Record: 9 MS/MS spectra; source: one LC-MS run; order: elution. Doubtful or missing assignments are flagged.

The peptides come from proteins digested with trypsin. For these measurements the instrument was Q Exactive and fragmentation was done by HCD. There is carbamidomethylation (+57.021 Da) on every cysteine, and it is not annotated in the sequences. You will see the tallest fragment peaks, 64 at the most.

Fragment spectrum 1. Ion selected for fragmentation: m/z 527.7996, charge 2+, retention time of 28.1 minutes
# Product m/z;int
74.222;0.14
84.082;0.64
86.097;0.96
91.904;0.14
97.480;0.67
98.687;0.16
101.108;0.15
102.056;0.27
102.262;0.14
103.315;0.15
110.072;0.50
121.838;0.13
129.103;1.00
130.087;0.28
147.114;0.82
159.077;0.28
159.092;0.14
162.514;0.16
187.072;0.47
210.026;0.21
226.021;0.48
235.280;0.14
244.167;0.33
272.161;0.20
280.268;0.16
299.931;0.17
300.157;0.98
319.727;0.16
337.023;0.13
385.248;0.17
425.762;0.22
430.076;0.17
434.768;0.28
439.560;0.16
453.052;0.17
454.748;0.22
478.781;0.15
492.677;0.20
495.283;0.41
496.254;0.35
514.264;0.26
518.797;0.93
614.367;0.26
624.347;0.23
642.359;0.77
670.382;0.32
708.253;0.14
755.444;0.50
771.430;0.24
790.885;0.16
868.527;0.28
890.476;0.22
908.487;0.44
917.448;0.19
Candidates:
  GELIKETHK: almost certain, 98%
Intensity explained: 67%
Fragment assignments:
129.103 y1-H2O
300.157 b3
86.097 immonium L/I
518.797 prec-H2O^2
147.114 y1
642.359 y5
84.082 immonium K-NH3
110.072 immonium H
755.444 y6
187.072 b2
908.487 b8
496.254 y4-H2O
670.382 b6
130.087 y1-NH3
159.077 a2
868.527 y7
434.768 y7^2
102.056 immonium E
514.264 y4
771.430 b7
624.347 y5-H2O
454.748 b8^2
890.476 b8-H2O
425.762 y7-H2O^2
272.161 a3
101.108 immonium K

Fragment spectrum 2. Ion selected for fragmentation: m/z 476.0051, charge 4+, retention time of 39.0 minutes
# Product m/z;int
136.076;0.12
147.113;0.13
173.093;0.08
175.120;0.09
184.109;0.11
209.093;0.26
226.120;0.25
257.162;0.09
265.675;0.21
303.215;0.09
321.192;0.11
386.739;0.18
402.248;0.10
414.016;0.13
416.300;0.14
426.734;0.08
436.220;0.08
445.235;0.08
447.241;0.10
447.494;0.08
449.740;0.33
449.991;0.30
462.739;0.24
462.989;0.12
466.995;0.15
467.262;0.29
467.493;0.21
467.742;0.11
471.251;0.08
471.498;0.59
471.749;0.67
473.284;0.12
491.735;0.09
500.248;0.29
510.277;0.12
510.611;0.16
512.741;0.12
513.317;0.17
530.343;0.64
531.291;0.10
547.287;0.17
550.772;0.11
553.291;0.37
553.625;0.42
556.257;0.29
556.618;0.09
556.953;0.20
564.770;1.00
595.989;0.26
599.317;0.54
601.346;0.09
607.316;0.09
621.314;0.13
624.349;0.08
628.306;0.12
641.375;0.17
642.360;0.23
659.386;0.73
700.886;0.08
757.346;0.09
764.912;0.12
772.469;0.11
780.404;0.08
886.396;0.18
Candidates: no peptide assigned

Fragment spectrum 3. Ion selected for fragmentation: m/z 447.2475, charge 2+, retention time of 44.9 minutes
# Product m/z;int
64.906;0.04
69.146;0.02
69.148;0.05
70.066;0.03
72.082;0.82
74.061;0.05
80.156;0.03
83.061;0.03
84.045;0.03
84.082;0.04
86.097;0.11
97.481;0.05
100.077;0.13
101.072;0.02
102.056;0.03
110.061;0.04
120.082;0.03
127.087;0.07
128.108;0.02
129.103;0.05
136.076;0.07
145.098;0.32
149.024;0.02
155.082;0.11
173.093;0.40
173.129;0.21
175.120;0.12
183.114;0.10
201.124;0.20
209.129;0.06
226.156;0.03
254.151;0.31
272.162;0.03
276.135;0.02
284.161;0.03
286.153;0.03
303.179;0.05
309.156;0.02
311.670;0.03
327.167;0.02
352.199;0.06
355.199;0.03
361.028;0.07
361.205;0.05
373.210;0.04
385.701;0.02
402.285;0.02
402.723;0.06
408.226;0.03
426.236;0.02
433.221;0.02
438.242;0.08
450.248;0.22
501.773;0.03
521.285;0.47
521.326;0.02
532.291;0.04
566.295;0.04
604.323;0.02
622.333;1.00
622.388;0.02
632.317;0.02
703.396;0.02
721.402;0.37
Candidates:
  ATVTAFQR: highly likely, 90%
Intensity explained: 81%
Fragment assignments:
622.333 y5
72.082 immonium V
521.285 y4
173.093 b2
721.402 y6
145.098 a2
254.151 b3-H2O
450.248 y3
173.129 internal-TV-CO
201.124 internal-TV
175.120 y1
155.082 b2-H2O
183.114 internal-TV-H2O
438.242 prec-H2O^2
402.723 y7-H2O^2
352.199 y6-H2O^2
74.061 immonium T
303.179 y2
361.205 y6^2
373.210 b4
311.670 y5^2
286.153 y2-NH3
355.199 b4-H2O
120.082 immonium F
272.162 b3
84.045 immonium Q-NH3
101.072 immonium Q
703.396 y6-H2O
604.323 y5-H2O
426.236 b5-H2O
276.135 internal-FQ
433.221 y3-NH3

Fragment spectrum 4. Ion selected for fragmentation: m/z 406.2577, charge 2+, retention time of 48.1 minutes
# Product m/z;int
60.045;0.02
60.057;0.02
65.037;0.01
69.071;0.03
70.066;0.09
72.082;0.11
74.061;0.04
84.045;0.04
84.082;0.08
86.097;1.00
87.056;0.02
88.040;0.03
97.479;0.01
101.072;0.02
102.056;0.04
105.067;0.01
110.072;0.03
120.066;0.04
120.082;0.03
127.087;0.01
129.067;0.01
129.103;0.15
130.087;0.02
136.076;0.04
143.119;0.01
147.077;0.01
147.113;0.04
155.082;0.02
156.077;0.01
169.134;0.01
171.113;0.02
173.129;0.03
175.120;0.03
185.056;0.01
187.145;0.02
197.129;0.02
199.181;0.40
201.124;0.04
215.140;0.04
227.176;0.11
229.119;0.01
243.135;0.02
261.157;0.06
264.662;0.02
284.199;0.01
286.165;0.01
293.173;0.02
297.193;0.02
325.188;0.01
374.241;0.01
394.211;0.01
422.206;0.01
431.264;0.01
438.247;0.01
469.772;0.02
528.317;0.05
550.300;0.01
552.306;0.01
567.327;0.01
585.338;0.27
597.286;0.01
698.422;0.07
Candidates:
  LLGPGLNK: about even, 50%
  ILGPGLNK: about even, 50%
I/L variants: identical fragment masses.
Fragment assignments for the leading candidate:
86.097 immonium L/I
199.181 a2
585.338 y6
129.103 y1-H2O
227.176 b2
70.066 immonium P
84.082 immonium K-NH3
698.422 y7
261.157 y2
528.317 y5
147.113 y1
264.662 y5^2
293.173 y6^2
130.087 y1-NH3
87.056 immonium N
171.113 internal-LG
155.082 internal-GP
431.264 y4
143.119 internal-LG-CO
325.188 internal-LGPG
284.199 b3
127.087 internal-GP-CO
374.241 y3

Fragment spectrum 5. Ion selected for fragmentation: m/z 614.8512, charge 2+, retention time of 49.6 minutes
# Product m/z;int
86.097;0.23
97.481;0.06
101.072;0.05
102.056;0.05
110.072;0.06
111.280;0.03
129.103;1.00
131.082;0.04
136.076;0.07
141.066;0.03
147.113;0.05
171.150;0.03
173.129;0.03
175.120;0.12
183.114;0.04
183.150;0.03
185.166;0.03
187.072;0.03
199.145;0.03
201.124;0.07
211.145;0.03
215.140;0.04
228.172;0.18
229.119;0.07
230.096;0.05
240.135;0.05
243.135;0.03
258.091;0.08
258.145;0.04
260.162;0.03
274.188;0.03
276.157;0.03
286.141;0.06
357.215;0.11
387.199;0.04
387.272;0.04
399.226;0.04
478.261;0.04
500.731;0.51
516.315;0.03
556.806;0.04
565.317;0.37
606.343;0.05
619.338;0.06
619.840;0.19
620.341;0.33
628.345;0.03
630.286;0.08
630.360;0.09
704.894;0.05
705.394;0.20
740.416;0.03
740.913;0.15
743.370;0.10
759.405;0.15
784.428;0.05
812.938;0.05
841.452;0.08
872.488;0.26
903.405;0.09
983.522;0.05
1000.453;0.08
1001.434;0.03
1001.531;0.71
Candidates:
  VKELENELVR: almost certain, 99%
Intensity explained: 37%
Fragment assignments:
1001.531 y8
565.317 y9^2
872.488 y7
86.097 immonium L/I
228.172 b2
759.405 y6
175.120 y1
357.215 b3
630.360 y5
102.056 immonium E
606.343 prec-NH3^2
983.522 y8-H2O
556.806 y9-NH3^2
387.272 y3
478.261 b8^2
516.315 y4
274.188 y2
211.145 b2-NH3

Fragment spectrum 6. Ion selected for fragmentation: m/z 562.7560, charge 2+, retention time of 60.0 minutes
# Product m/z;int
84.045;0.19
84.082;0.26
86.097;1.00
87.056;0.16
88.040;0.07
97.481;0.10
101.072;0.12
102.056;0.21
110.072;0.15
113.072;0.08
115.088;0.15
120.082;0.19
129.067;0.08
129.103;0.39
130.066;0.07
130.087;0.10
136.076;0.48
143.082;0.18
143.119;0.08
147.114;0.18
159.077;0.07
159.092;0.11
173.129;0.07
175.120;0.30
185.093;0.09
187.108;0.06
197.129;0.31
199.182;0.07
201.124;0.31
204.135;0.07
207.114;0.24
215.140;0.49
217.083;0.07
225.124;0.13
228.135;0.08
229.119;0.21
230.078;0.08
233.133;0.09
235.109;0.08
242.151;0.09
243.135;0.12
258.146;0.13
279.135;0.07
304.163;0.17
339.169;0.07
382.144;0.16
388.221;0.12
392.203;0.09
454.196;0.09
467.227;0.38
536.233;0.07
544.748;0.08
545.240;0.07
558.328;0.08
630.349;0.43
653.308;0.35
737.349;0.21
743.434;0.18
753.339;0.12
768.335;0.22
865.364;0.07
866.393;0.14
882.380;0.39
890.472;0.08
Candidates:
  ELNDWYER: highly likely, 95%
Intensity explained: 46%
Fragment assignments:
86.097 immonium L/I
215.140 a2
136.076 immonium Y
882.380 y6
467.227 y3
653.308 y4
175.120 y1
768.335 y5
102.056 a1
84.045 immonium E-H2O
304.163 y2
87.056 immonium N
225.124 b2-H2O
243.135 b2
159.092 immonium W
454.196 b4-H2O
230.078 internal-ND
228.135 internal-LN
339.169 b3-H2O
88.040 immonium D

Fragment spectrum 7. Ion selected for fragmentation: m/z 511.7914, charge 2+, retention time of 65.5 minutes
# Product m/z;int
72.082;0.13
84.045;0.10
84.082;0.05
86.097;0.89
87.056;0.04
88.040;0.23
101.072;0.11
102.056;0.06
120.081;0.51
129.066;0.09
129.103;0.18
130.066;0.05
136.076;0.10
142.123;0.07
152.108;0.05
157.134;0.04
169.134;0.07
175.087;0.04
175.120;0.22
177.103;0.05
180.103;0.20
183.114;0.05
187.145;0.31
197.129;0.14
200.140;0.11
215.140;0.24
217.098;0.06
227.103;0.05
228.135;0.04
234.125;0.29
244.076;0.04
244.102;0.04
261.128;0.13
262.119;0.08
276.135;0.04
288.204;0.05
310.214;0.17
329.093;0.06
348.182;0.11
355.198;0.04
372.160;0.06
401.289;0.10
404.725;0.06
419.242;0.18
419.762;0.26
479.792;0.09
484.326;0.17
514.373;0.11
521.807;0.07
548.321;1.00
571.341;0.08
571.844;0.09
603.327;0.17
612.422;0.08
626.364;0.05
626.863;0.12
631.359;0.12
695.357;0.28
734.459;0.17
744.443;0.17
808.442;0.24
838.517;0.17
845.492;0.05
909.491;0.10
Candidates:
  TLLM(+15.99)LPYR: about even, 55%
Fragment assignments:
548.321 y4
86.097 immonium L/I
187.145 a2
695.357 y5
808.442 y6
215.140 b2
175.120 y1
310.214 b3-H2O
744.443 y6-CH4SO
197.129 b2-H2O
261.128 internal-LM(+15.99)
631.359 y5-CH4SO
348.182 y5^2
136.076 immonium Y
479.792 prec-CH4SO^2
404.725 y6^2

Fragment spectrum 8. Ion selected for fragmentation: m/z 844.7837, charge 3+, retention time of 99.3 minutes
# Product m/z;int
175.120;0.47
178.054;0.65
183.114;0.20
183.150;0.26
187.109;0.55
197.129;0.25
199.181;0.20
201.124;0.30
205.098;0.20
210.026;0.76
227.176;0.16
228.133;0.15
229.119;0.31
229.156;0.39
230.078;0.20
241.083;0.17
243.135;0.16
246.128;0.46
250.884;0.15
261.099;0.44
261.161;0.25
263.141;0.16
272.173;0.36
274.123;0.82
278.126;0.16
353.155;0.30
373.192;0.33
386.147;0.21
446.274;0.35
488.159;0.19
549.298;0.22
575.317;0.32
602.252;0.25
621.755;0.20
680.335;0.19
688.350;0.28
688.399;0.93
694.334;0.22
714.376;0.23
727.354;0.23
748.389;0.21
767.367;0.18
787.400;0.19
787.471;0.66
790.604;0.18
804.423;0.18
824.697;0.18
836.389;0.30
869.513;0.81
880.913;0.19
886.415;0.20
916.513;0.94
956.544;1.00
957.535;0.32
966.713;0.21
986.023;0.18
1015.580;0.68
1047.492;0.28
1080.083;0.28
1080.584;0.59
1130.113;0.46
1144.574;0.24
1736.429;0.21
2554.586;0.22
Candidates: unassigned

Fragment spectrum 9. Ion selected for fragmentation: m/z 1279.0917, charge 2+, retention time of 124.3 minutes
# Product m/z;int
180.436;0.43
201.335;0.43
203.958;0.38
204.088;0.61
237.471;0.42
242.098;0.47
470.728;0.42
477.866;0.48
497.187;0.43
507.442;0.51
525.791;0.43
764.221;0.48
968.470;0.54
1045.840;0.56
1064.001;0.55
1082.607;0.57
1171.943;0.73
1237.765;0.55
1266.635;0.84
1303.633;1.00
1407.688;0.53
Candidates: unidentified